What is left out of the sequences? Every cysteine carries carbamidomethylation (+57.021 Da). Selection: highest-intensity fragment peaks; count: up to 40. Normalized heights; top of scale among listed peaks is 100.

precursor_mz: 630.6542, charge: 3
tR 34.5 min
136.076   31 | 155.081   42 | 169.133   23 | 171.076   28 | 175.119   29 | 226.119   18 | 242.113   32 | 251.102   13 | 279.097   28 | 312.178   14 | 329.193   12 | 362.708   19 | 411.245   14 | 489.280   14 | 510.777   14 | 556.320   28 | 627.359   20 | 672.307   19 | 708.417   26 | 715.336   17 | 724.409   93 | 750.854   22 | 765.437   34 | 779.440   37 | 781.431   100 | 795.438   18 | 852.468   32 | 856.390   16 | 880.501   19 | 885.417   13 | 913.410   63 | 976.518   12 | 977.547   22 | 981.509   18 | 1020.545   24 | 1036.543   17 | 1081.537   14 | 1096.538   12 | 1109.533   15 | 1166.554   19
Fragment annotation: y1 +R 175.119, y3 +GP 329.193, y6 +GAV 556.320, y7 +A 627.359, y8 +P 724.409, y8++ 362.708, y9 +G 781.431, y10 +V 880.501, y11 +P 977.547, y11++ 489.280, b7 672.307, b9 +PS 856.390, b10 +G 913.410, b12 +PV 1109.533, b13 +G 1166.554, a10 885.417, a12 1081.537, internal GP 155.081, internal GPA 226.119, internal GPS 242.113
Likeliest peptide: GNRGETGPSGPVGPAGAVGPR
Assignment confidence: 0.99
Mods: none | Bond coverage: 10 of 20 | Protein match: Collagen alpha-2(I) chain (COL1A2, P08123) | Protein positions: 976-996 | Taxon: Homo sapiens

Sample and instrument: Organism(s): Homo sapiens. Peptide fragmentation: HCD.